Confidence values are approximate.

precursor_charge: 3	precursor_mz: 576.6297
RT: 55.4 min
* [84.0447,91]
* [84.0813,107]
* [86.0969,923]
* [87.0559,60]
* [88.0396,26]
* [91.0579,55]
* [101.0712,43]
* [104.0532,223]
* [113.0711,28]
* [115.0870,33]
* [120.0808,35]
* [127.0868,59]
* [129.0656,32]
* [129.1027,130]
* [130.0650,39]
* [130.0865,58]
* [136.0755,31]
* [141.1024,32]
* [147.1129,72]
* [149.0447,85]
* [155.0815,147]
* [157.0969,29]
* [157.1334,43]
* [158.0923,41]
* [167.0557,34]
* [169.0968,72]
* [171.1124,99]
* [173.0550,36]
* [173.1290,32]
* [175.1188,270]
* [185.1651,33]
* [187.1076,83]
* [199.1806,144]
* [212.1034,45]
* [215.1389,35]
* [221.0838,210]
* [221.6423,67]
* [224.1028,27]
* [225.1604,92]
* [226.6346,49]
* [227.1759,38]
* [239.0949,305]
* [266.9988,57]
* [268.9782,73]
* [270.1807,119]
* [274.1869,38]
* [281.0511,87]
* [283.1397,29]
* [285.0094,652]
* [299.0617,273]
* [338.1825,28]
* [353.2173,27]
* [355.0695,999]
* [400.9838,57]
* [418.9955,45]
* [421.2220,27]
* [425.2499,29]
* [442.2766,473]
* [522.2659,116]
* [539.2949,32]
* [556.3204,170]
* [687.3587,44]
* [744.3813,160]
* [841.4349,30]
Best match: IGVLTSGGDSPGMNPAVR - 0.99
Mods: none | Formula: C72H122N22O25S | Monoisotopic mass: 1726.8672 Da | Intensity explained: 37% | Backbone bonds with an ion: 9 of 17 | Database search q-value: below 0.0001 | From protein: ATP-dependent 6-phosphofructokinase (pfkA, A0A0B6AL25) | Protein positions: 4-21 | Protein's organism: Priestia megaterium | Order taken from the database: I1-G2, L4-S10, P15-A16
Peak annotations:
86.10  immonium L/I
87.06  immonium N
88.04  immonium D
104.05  immonium M
158.09  y1-NH3
171.11  b2
175.12  y1
221.64  y4^2
270.18  b3
274.19  y2
283.14  NPA internal
421.22  y8^2
425.25  y4-NH3
442.28  y4
539.29  y5-NH3
556.32  y5
687.36  y6
744.38  y7
841.43  y8

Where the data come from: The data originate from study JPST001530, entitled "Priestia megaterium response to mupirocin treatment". The specimen is from Priestia megaterium NBRC 15308 = ATCC 14581. The study examines the expression of two isoleucyl-tRNA synthetase genes (ileS1, constitutive; ileS2, stress-induced and conferring mupirocin resistance) in Priestia megaterium. Cells were grown under control conditions and with mupirocin, and their proteomes were analysed. Digested with trypsin. Instrument = Q Exactive.